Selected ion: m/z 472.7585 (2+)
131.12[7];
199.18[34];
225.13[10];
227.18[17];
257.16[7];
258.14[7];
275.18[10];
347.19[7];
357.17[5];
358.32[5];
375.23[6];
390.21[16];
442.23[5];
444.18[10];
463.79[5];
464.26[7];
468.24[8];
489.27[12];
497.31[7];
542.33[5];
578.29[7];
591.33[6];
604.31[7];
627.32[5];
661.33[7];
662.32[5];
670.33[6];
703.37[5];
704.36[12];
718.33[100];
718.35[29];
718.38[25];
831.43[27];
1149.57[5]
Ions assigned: {"199.18": "a(2)", "227.18": "b(2)", "257.16": "y(2)-H2O", "258.14": "y(2)-NH3", "275.18": "y(2)", "390.21": "y(3)", "464.26": "parent-NH3 2+", "489.27": "y(4)", "604.31": "y(5)", "661.33": "y(6)", "670.33": "b(7)", "718.33": "y(7)", "831.43": "y(8)"}
Assignment: LLGGDVDQK
Reliability: 0.99
Modified residues: none | Calculated monoisotopic mass: 943.4975 Da | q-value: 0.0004 | Measured neutral mass: 943.502 Da | Order taken from the database: Q8-K9

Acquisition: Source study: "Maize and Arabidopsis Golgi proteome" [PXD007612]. Organisms in this study: Arabidopsis thaliana and Zea mays. The protease used was trypsin. What were the spectra measured on? TripleTOF 5600.